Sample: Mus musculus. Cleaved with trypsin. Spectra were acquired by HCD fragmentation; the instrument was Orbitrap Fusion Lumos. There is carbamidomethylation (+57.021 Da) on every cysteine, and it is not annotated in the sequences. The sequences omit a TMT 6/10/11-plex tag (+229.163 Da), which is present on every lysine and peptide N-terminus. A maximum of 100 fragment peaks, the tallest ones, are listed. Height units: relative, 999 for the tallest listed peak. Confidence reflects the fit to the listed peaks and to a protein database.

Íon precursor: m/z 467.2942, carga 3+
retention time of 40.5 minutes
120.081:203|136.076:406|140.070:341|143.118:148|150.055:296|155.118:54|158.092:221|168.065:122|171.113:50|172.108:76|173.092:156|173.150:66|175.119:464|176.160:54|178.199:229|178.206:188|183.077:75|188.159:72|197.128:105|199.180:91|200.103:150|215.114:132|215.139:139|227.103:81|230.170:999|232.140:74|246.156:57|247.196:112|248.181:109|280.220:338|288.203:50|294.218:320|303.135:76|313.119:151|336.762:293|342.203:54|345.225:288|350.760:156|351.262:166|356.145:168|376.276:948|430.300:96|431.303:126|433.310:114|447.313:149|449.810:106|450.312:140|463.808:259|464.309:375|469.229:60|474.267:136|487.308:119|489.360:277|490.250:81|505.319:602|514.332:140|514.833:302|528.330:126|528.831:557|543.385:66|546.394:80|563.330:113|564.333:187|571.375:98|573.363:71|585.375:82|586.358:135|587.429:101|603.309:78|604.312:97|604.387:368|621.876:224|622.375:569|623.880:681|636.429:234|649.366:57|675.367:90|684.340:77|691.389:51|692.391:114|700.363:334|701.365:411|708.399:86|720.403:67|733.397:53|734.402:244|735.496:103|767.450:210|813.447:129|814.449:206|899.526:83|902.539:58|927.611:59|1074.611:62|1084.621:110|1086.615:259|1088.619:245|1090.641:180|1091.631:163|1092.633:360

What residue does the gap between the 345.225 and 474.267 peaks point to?
The interval measures 129.042 and matches glutamate (E), residue mass 129.043.

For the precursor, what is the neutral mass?
Using (m/z − 1.00728) × 3, the mass is 1398.861 Da.

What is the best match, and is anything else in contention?
KLPEELGR (confidence 99%)

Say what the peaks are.
230.170 whole tag | 175.119 y1 | 700.363 y6 | 294.218 b1^2 | 345.225 y3 | 463.808 b4^2 | 158.092 y1-NH3 | 350.760 b2^2 | 474.267 y4 | 215.114 y2-NH3 | 813.447 y7 | 528.330 b5^2 | 587.429 b1 | 603.309 y5 | 232.140 y2

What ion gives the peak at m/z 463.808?
The signal at m/z 463.808 corresponds to b4^2, namely the first 4 residues (KLPE), charge 2+.